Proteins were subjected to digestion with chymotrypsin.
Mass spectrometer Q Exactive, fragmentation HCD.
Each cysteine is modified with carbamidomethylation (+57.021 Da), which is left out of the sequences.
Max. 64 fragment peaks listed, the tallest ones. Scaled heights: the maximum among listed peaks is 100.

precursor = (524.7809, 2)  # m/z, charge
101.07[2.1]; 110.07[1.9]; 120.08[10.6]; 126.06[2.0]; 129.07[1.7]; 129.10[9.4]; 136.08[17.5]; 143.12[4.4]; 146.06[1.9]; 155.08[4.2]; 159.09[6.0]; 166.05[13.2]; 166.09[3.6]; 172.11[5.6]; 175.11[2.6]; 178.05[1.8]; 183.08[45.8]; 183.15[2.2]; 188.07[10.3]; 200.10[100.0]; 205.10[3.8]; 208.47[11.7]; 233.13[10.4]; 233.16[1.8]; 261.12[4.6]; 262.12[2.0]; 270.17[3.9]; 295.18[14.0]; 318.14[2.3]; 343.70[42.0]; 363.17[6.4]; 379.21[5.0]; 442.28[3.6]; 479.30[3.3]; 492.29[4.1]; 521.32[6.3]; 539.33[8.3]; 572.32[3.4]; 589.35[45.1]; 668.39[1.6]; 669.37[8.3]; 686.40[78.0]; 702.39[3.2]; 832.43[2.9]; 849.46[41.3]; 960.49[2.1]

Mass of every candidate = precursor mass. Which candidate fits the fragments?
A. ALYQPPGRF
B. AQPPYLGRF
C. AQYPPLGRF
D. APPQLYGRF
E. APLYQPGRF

Answer: C

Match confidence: 99%
Assignments: 101.07 imm Q, 120.08 imm F, 136.08 imm Y, 166.09 y1, 172.11 a2, 183.08 b2-NH3, 200.10 b2, 233.13 YP-CO internal, 261.12 YP internal, 295.18 y5^2, 343.70 y6^2, 363.17 b3, 379.21 y3, 492.29 y4, 521.32 PPLGR internal, 572.32 y5-NH3, 589.35 y5, 669.37 y6-NH3, 686.40 y6, 832.43 y7-NH3, 849.46 y7, 960.49 y8-NH3